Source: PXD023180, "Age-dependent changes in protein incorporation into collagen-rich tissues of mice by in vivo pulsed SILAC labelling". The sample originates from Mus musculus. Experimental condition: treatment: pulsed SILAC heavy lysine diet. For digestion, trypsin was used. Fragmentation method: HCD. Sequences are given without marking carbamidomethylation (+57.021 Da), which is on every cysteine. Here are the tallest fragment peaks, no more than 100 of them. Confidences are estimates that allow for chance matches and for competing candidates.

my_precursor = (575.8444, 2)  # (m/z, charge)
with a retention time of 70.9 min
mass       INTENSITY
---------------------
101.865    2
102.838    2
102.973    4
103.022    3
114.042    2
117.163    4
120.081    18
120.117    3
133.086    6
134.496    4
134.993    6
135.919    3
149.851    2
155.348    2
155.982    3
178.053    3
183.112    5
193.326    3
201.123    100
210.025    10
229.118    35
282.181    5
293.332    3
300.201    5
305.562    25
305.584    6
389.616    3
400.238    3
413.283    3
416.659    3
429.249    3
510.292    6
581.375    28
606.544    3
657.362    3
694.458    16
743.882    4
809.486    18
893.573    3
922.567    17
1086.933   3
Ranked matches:
  DIIDLPALFK(+6) [near certain]
PTMs: a heavy SILAC label on K10 | Elemental formula: C49[13C]6H89N11O15 | Calculated monoisotopic mass: 1149.6741 Da | Precursor mass error: +0.1 ppm | Cleavages seen: 6 of 9 | Organism: Mus musculus | Order taken from the database: D1-I2, P6-A7, F9-K10
Interpreted peaks:
| m/z | ion |
|---|---|
| 201.123 | a2 |
| 229.118 | b2 |
| 581.375 | y5 |
| 120.081 | immonium F |
| 809.486 | y7 |
| 922.567 | y8 |
| 694.458 | y6 |
| 282.181 | internal LPA |
| 300.201 | y2 |
| 413.283 | y3 |
| 429.249 | internal PALF |